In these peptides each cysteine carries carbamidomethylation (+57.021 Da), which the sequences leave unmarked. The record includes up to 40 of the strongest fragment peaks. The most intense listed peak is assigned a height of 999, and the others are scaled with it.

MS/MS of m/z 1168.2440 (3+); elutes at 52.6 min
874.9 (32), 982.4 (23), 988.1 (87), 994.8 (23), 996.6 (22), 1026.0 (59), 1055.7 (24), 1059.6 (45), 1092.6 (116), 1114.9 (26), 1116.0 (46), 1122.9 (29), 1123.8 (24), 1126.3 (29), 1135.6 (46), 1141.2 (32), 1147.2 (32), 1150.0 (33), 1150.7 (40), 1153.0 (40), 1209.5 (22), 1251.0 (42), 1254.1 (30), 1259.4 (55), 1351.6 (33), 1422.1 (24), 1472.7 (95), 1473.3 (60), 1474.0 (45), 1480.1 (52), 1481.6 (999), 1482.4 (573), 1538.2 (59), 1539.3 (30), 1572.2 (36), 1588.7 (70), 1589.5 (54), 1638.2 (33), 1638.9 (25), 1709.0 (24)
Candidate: VEVTIPMTDLALRSEVHNEDMYNAIDLATNK
Confidence: 0.90
Other possibilities: none in contention
Precursor error: -0.5 ppm
Matched intensity: 43%
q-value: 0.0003
Protein: Ribosome hibernation promotion factor (yvyD, P28368)
Position in protein: 53-83
Organism: Bacillus subtilis
Order not fixed by the main ion series: V1-E2, V3-I5, P6-V16, H17-K31
Assignments: 874.9 -> y15^2+; 988.1 -> y26^3+; 1092.6 -> y29^3+; 1351.6 -> y12-17; 1472.7 -> y26-17^2+ or y26-18^2+; 1481.6 -> y26^2+

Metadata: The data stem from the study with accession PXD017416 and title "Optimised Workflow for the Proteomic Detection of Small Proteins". The biological source of the sample is Bacillus subtilis subsp. subtilis str. 168. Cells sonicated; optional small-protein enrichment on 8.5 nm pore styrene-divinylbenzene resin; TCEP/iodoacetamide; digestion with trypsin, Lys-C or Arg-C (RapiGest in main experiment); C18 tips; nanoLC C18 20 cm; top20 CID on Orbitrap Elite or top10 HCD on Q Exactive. Conditions of this sample: strain: 168 trp+; material: cells (intracellular proteins); extract: Lys-C digest; method: LTQ Orbitrap Elite, CID. Digestion: trypsin. Peptides were fragmented with CID. Fragment m/z values are accurate only to about 0.5.